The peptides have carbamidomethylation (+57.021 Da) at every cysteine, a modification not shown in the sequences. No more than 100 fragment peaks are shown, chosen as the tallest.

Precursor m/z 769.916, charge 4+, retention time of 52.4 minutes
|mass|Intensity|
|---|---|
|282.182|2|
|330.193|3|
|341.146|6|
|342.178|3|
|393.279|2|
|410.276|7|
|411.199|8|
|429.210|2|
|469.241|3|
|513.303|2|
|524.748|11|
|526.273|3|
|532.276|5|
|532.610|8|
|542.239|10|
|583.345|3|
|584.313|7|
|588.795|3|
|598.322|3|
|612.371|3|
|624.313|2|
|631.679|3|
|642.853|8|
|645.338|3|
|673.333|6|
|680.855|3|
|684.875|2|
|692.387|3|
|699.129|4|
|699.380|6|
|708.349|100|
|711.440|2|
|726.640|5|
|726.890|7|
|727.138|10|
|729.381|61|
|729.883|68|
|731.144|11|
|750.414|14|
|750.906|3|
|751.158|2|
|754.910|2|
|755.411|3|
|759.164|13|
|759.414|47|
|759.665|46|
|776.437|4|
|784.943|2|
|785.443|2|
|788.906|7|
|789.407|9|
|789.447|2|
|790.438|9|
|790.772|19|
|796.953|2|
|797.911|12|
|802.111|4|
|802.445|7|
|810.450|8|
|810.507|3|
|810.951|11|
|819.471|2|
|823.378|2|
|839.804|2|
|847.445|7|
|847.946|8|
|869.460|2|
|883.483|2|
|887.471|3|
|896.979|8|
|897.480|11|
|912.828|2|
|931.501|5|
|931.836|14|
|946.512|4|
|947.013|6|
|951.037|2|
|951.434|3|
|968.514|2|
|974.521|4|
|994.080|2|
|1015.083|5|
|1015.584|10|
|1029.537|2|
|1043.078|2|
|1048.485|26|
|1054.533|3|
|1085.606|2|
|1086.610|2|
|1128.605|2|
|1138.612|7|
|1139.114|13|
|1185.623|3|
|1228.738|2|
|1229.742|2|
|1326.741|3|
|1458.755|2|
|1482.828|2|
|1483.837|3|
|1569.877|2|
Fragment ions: 708.349 y5; 823.378 y6 +D; 951.434 y8 +GA; 1048.485 y9 +P; 524.748 y9^2; 588.795 y10^2 +K; 624.313 y11^2 +A; 680.855 y12^2 +L; 729.381 y13^2 +P; 797.911 y14^2 +H; 532.276 y14^3; 847.445 y15^2 +V; 896.979 y16^2 +V; 598.322 y16^3; 946.512 y17^2 +V; 1138.612 y21^2; 759.414 y21^3; 802.111 y22^3 +K; 839.804 y23^3 +L; 883.483 y24^3 +M; 931.501 y26^3 +GS; 342.178 b3 +(+43.01)-LQG; 429.210 b4 +S; 673.333 b6 +ML; 1185.623 b11; 642.853 b12^2 +V; 692.387 b13^2 +V; 1482.828 b14 +V; 810.450 b15^2 +H; 951.037 b18^2 +PLA; 1015.083 b19^2 +K; 790.438 b23^3; 788.906 y14-18^2; 411.199 b4-18; 542.239 b5-18; 1054.533 b10-18; 584.313 b11-18^2; 645.338 a6; 282.182 internal PLA; 341.146 internal PGAD; 410.276 internal PLAK; 583.345 internal PSSLVV; 532.610 y14^3 isotope; 729.883 y13^2 isotope; 789.407 y14-18^2 isotope; 790.772 b23^3 isotope; 802.445 y22^3 isotope; 810.951 b15^2 isotope; 847.946 y15^2 isotope; 897.480 y16^2 isotope; 931.836 y26^3 isotope; 947.013 y17^2 isotope; 1015.584 b19^2 isotope; 1139.114 y21^2 isotope; 1483.837 b14 isotope
Interpretation: (+43.01)-LQGSMLKPSSLVVVHPLAKPGADPCLYR
ID confidence: moderate
Observed mass: 3075.635 Da

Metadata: Sample origin: Mus musculus. Experimental condition: genotype: humanized sickle cell disease (Townes); material: urinary exosomes. Digestion of the proteins employed trypsin. How were the spectra acquired? On LTQ Orbitrap, using CID.